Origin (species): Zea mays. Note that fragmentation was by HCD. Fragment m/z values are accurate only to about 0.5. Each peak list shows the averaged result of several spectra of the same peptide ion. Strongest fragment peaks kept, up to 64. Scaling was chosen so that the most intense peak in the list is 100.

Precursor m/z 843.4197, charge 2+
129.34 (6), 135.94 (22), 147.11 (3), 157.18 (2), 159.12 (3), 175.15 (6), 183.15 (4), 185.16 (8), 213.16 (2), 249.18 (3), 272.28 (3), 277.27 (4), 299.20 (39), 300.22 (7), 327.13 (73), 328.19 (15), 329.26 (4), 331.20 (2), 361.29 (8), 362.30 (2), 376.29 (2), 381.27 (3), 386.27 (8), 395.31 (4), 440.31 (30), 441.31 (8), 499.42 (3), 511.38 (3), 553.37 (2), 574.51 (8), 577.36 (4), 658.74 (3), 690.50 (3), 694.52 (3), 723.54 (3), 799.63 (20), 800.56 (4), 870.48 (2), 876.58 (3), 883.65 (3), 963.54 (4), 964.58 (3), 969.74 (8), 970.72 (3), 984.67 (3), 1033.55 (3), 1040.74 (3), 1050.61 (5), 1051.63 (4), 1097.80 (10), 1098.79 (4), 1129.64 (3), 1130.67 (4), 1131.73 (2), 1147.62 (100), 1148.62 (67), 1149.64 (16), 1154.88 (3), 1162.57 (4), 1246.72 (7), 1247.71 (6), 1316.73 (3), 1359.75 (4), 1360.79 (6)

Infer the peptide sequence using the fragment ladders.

The precursor is at m/z 843.4197, its charge is 2+, and its neutral mass is 1684.825 Da.

y series | from C-terminus | start H2O + H+ (19.018):
y1 175.15: +156.13 = R
y2 361.29: +186.14 = W
y4 577.36: +216.07 = perhaps C + L/I, or D + T, or E + S (order unknown)
y5 690.50: +113.14 = L/I
y6 876.58: +186.08 = W
y7 963.54: +86.96 = S
y8 1050.61: +87.07 = S
y9 1147.62: +97.01 = P
y10 1246.72: +99.10 = V
y11 1359.75: +113.03 = L/I
Remaining mass between the last y ion and MH+: 326.08 = tentatively Y + Y

The b series is read from the N-terminus and starts from a proton (1.007):
b2 327.13: +326.12 = tentatively Y + Y
b3 440.31: +113.18 = L/I
b ion 723.54: +283.23 = perhaps P + W (order unknown)

From these steps alone: (326.12 Da)LVPSSWL(216.07 Da)WR. Mass does not tell L from I, so L stands for either.

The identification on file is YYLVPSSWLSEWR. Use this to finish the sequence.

Gap 326.12 -> YY (326.127)
Gap 216.07 -> SE (216.075)
Peptide mass: 1684.825 Da (calculated).

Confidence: very strong, 99%
Peak labels:
ion	m/z
y1-H2O+	157.18
W immonium	159.12
y1+	175.15
a2+	299.20
b2+	327.13
y2+	361.29
y2+ iso1	362.30
b3+	440.31
b3+ iso1	441.31
a4+	511.38
y9++	574.51
y4+	577.36
y5+	690.50
b6+	723.54
y6+	876.58
y7+	963.54
y7+ iso1	964.58
y8-NH3+	1033.55
y8+	1050.61
y8+ iso1	1051.63
y9-H2O+	1129.64
y9-NH3+	1130.67
y9-NH3+ iso1	1131.73
y9+	1147.62
y9+ iso1	1148.62
y10+	1246.72
y10+ iso1	1247.71
y11+	1359.75